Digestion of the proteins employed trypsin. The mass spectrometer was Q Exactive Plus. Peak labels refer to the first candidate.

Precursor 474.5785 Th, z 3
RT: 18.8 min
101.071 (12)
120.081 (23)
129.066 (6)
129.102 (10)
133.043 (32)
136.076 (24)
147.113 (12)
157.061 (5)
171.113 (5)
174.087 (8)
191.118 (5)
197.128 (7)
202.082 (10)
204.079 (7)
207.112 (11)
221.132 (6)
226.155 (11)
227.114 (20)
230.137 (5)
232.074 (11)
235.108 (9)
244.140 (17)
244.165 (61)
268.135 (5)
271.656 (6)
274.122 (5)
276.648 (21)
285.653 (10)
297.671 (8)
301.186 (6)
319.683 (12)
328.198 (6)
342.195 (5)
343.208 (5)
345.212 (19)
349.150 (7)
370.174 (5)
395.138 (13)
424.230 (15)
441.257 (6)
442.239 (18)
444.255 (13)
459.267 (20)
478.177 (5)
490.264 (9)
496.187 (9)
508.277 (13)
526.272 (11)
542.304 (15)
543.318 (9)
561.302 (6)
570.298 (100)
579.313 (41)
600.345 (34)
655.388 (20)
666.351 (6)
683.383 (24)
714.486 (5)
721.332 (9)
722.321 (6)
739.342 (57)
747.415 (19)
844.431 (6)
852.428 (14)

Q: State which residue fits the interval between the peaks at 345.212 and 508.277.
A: The two peaks differ by 163.065; this matches tyrosine (Y), residue mass 163.063.

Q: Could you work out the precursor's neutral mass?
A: Mass (neutral) 1420.714 Da, computed as (m/z − 1.00728) × 3.

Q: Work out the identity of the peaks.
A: 147.113 y1 +K | 244.165 y2 +P | 345.212 y3 +T | 508.277 y4 +Y | 579.313 y5 +A | 739.342 y6 +C(cam) | 370.174 y6^2 | 852.428 y7 +I | 244.140 b2 +SR | 442.239 b4 +PT | 570.298 b5 +Q | 285.653 b5^2 | 683.383 b6 +I | 342.195 b6^2 | 129.102 y1-H2O | 226.155 y2-H2O | 490.264 y4-H2O | 561.302 y5-H2O | 721.332 y6-H2O | 722.321 y6-NH3 | 227.114 b2-NH3 | 424.230 b4-H2O | 276.648 b5-H2O^2 | 666.351 b6-NH3 | 542.304 a5 | 655.388 a6 | 204.079 int(C(cam)A-CO) | 207.112 int(AY-CO) | 232.074 int(C(cam)A) | 235.108 int(AY) | 274.122 int(IC(cam)) | 395.138 int(C(cam)AY) | 496.187 int(C(cam)AYT) | 101.071 Imm-Q | 133.043 Imm-C(cam) | 136.076 Imm-Y

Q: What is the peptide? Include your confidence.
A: {"SRPTQIC(cam)AYTPK": "secure"}

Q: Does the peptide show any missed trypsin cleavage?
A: The peptide contains none.

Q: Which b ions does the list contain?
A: b2, b4, b5 and b6.